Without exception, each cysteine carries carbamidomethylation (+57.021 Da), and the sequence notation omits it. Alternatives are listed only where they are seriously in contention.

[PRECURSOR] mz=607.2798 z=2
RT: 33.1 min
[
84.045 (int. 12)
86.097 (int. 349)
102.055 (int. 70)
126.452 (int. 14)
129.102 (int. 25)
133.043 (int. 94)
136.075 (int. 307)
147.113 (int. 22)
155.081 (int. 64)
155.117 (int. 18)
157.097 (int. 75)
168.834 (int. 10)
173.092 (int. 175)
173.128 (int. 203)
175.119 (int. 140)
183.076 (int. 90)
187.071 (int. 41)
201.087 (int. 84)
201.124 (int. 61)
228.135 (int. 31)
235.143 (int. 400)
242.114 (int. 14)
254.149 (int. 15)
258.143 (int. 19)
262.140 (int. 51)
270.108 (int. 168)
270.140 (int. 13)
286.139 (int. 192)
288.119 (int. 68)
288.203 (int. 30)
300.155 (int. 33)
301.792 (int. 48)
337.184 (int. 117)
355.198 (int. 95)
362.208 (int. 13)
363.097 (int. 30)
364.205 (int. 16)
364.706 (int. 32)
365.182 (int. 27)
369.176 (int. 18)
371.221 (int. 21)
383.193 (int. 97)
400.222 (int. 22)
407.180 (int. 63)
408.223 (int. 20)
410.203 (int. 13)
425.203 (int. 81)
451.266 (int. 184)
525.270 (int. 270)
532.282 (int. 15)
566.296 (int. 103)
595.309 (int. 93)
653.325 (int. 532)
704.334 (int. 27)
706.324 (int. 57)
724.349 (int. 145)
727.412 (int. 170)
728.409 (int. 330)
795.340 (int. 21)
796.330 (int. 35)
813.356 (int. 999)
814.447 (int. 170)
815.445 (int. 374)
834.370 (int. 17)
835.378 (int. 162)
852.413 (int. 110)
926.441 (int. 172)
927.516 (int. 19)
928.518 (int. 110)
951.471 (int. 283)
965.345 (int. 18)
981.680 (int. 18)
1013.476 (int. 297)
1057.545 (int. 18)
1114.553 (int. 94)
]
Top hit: EASLCSDYIR
Match probability: 99%
Modified residues: only the fixed ones
Monoisotopic mass: 1212.5445 Da
Mass error: +0.5 ppm
Share of listed intensity explained: 52%
Bond coverage: 8 of 9
From protein: Elongin-C (SMACR_08280, A0A8S8ZSK5)
Organism: Sordaria macrospora
Precursor neutral mass: 1212.545 Da
Peaks accounted for:
y6	813.356
y5	653.325
Imm-L/I	86.097
Imm-Y	136.075
y8	1013.476
int. SL-CO	173.128
y3	451.266
a2	173.092
y7	926.441
b3-H2O	270.108
y1	175.119
y4	566.296
b4-H2O	383.193
Imm-C(cam)	133.043
b2-H2O	183.076
b2	201.087
a1	102.055
b3	288.119
y6++	407.180
int. SL	201.124
y6-NH3	796.330
int. CSD	363.097
y2	288.203
y6-H2O	795.340
Imm-E-H2O	84.045
Probably mixed in: VYVQEGIYDK, 2+, precursor 607.31. Ions: y1 147.113, y2 262.140, b3 362.208, y3 425.203, y5 595.309, y6 724.349, y7 852.413

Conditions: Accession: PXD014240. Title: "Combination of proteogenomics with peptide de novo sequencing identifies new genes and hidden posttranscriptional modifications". The sample comes from Sordaria macrospora. Experimental condition: strain: R19027 (wild type); genotype: wild type; genome: PRJNA391581; material: mycelium; time: 7 days; medium: BMM liquid medium; method: trypsin digestion, pH 8. Proteins were cut into peptides with trypsin.